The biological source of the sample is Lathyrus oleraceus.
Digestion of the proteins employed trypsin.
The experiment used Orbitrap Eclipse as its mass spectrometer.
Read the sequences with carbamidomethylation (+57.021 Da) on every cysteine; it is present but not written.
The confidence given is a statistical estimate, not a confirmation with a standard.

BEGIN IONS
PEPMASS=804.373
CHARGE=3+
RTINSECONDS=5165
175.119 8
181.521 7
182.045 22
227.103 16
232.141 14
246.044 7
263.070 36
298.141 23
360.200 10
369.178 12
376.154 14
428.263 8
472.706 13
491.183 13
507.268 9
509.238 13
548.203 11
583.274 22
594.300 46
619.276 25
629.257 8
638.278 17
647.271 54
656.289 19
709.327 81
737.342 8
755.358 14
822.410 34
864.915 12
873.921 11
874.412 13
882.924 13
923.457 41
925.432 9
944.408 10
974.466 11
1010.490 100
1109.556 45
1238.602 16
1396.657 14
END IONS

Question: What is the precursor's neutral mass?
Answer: Take the m/z, subtract 1.00728, multiply what remains by 3, and you get 2410.097 Da.

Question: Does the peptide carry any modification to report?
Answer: Yes, modified as follows: oxidation on M2.

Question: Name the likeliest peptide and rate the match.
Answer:
1) DM(+15.99)LDGVPEAAGTEVSTIDSFQGR	99%

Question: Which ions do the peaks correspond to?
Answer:
| m/z | ion |
|---|---|
| 175.119 | y1 |
| 227.103 | internal PE |
| 232.141 | y2 |
| 263.070 | b2 |
| 298.141 | internal PEA |
| 360.200 | y3 |
| 369.178 | internal DGVP |
| 376.154 | b3 |
| 491.183 | b4 |
| 507.268 | y4 |
| 548.203 | b5 |
| 583.274 | b6-CH4SO |
| 594.300 | y5 |
| 619.276 | a6 |
| 629.257 | b6-H2O |
| 647.271 | b6 |
| 709.327 | y6 |
| 822.410 | y7 |
| 873.921 | y17-H2O++ |
| 874.412 | y17-NH3++ |
| 882.924 | y17++ |
| 923.457 | y8 |
| 944.408 | b9 |
| 1010.490 | y9 |
| 1109.556 | y10 |
| 1238.602 | y11 |

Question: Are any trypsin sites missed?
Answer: No missed cleavages.